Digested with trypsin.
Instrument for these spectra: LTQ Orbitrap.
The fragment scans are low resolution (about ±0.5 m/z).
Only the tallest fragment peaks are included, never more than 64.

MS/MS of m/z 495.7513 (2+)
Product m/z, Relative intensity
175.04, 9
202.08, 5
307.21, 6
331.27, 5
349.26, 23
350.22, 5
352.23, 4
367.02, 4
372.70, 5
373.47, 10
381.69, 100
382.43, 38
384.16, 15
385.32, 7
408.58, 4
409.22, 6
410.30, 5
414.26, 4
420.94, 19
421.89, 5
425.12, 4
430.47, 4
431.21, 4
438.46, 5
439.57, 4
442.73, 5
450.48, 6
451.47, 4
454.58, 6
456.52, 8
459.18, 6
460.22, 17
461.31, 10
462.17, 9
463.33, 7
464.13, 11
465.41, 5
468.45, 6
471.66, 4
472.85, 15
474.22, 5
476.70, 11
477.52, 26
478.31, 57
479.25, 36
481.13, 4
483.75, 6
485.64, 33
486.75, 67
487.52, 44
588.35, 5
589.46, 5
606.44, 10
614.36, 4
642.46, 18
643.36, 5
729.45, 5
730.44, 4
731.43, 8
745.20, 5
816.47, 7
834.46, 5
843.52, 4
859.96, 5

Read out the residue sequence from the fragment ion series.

Neutral mass 989.488 Da (precursor m/z 495.7513, 2+).

For the y series, read from the C-terminus and start from water plus a proton (19.018):
y? 349.26: +330.24 = an unresolved gap
y? 478.31: +129.05 = E
y? 606.44: +128.13 = K/Q
Gap between the last y ion and the whole peptide (MH+): 384.06 = an unresolved gap

b ions: N-terminus first, starting mass one proton (1.007):
b? 385.32: +384.31 = an unresolved gap
b? 642.46: +257.14 = a mass that would fit A + W, or C(+57.02) + P, or E + K/Q, or R + T
b? 729.45: +86.99 = S
b? 816.47: +87.02 = S
MH+ less water exceeds the last b ion by 156.01, corresponding to R

Combined: (384.31 Da)(K/Q)ESSR. These steps give only the mass of each gap.

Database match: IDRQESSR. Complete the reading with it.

- IDR: calculated 384.212, observed 384.31
Calculated mass 989.489 Da; observed 989.488 Da.

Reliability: 99%
What each peak is: 349.26: y(3), 478.31: y(4), 606.44: y(5), 381.69: y(6)++, 385.32: b(3), 642.46: b(5), 729.45: b(6), 816.47: b(7), 331.27: y(3)-H2O, 460.22: y(4)-H2O, 588.35: y(5)-H2O, 614.36: a(5), 486.75: precursor-H2O++, 350.22: y(3) M+1, 643.36: b(5) M+1